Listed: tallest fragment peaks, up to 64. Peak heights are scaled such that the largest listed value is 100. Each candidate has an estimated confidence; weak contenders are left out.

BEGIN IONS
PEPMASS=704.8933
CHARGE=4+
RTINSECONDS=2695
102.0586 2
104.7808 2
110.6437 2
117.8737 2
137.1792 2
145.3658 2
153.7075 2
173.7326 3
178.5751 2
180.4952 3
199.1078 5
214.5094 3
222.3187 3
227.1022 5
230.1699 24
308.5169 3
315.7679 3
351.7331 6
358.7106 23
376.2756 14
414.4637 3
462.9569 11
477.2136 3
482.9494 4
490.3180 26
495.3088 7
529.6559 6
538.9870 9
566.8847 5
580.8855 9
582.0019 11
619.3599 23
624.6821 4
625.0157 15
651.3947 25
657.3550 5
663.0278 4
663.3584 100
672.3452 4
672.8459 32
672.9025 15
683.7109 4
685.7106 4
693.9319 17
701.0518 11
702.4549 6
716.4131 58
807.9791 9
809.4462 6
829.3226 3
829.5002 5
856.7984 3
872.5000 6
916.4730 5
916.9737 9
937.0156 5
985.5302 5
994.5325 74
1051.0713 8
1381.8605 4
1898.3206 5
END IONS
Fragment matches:
m/z 199.1078: PE-CO internal
m/z 227.1022: PE internal
m/z 230.1699: intact tag
m/z 351.7331: b2 2+
m/z 358.7106: y4 2+
m/z 376.2756: y1
m/z 462.9569: b6 3+
m/z 490.3180: y2
m/z 495.3088: b7 3+
m/z 538.9870: b8 3+
m/z 580.8855: b4 2+
m/z 582.0019: b9 3+
m/z 619.3599: y3
m/z 625.0157: b10 3+
m/z 663.3584: b11 3+
m/z 693.9319: b6 2+
m/z 701.0518: b12 3+
m/z 702.4549: b2
m/z 716.4131: y4
m/z 807.9791: b8 2+
m/z 829.5002: y5
m/z 872.5000: b9 2+
m/z 937.0156: b10 2+
m/z 985.5302: b11-H2O 2+
m/z 994.5325: b11 2+
m/z 1051.0713: b12 2+
Peptide candidates:
  (tmt)-K(tmt)DTK(tmt)PEPMEEDLPENK(tmt) [99%]
Modified residues: a TMT 6/10/11-plex tag on the N-terminus, a TMT 6/10/11-plex tag on K1, a TMT 6/10/11-plex tag on K4 and a TMT 6/10/11-plex tag on K16
Molecular formula: C112[13C]16H210N24[15N]4O39S
Precursor mass error: -0.3 ppm
Intensity explained: 72%
Backbone bonds with an ion: 12 of 15
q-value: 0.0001
Protein match: Stress-induced-phosphoprotein 1 (STIP1, A0ABI8AM07)
Position in protein: 207-222
Species: Felis catus
Order not fixed by the main ion series: K1-D2, T3-K4, P5-E6

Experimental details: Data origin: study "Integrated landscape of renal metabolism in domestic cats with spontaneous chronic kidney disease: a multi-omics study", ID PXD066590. The biological source of the sample is Felis catus. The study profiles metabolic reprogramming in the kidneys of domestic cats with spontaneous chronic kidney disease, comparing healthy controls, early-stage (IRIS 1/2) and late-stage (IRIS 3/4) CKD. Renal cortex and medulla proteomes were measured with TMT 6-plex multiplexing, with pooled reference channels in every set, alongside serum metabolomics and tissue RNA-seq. Recorded for this sample: material: kidney medulla. For digestion, trypsin was used. The instrument was Orbitrap Fusion Lumos.